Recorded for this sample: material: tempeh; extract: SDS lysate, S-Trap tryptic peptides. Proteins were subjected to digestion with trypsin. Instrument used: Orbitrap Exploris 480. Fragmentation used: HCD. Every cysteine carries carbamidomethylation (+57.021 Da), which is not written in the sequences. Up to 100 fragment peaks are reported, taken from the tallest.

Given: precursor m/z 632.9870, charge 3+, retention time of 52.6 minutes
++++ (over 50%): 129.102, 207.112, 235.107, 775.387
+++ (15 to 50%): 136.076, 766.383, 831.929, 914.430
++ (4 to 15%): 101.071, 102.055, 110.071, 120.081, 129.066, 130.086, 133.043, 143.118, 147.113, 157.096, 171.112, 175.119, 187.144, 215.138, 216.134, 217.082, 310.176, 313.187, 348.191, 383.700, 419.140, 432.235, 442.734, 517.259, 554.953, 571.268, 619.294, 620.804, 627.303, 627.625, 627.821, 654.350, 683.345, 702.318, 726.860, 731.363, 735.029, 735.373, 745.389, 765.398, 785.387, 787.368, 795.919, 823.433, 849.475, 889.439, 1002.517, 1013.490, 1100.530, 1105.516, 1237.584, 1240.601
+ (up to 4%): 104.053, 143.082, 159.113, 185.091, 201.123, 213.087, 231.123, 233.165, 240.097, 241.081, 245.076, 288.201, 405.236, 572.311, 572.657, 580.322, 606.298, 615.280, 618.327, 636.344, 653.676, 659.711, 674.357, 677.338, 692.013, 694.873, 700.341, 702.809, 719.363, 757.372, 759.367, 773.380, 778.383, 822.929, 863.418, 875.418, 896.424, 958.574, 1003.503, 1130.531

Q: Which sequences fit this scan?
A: SFLPSKHSVEMSSAVYK
Assignment confidence: very strong

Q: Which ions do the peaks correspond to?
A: E immonium at 102.055; M immonium at 104.053; H immonium at 110.071; F immonium at 120.081; y1-H2O at 129.102; y1-NH3 at 130.086; Y immonium at 136.076; int AV-CO at 143.118; y1 at 147.113; int PS-CO at 157.096; int AV at 171.112; int PS at 185.091; a2 at 207.112; int SK at 216.134; b2 at 235.107; y2 at 310.176; int PSK at 313.187; b3 at 348.191; b8^2+ at 442.734; y14^3+ at 517.259; y15^3+ at 554.953; y11^2+ at 619.294; int PSKHSV at 636.344; y6 at 654.350; y12^2+ at 683.345; b13-H2O^2+ at 700.341; y13^2+ at 726.860; y14-H2O^2+ at 766.383; y14^2+ at 775.387; y7 at 785.387; y15-H2O^2+ at 822.929; y15-H2O^2+ iso1 at 823.433; y15^2+ at 831.929; y8-H2O at 896.424; y8 at 914.430; y9 at 1013.490; y10 at 1100.530; y11 at 1237.584